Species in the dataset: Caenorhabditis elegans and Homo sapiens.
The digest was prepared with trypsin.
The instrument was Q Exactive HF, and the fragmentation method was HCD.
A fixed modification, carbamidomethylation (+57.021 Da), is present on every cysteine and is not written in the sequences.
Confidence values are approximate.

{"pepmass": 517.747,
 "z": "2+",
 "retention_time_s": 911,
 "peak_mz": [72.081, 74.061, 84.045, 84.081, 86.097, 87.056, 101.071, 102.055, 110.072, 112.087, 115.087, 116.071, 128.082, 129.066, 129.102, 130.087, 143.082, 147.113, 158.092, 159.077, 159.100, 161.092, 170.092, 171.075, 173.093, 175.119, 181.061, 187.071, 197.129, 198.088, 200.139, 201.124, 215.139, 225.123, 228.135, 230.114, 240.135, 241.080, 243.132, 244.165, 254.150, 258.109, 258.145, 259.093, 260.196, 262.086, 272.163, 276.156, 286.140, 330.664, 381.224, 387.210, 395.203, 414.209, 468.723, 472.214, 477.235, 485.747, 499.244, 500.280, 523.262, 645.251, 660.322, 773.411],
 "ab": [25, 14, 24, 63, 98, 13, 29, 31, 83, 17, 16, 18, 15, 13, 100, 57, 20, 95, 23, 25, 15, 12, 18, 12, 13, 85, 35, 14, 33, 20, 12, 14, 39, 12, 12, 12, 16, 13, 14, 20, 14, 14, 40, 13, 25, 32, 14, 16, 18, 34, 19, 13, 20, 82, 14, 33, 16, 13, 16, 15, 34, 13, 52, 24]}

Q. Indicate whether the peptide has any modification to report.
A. Yes, modified as follows: oxidation on M2.

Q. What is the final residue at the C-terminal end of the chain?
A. Arginine, written R.

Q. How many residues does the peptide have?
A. It contains 8 residues.

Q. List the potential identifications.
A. NM(+15.99)LHQYGR - 98%

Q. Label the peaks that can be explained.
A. 84.045 -> imm Q-NH3; 86.097 -> imm L/I; 87.056 -> a1; 101.071 -> imm Q; 110.072 -> imm H; 112.087 -> imm R-NH3; 158.092 -> y1-NH3; 175.119 -> y1; 198.088 -> b2-CH4SO; 262.086 -> b2; 330.664 -> y5(2+); 387.210 -> y6(2+); 395.203 -> y3; 485.747 -> precursor-CH4SO(2+); 523.262 -> y4; 660.322 -> y5; 773.411 -> y6

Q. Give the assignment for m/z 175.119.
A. Peak at m/z 175.119, assigned y1: the last residue (R), charge 1+.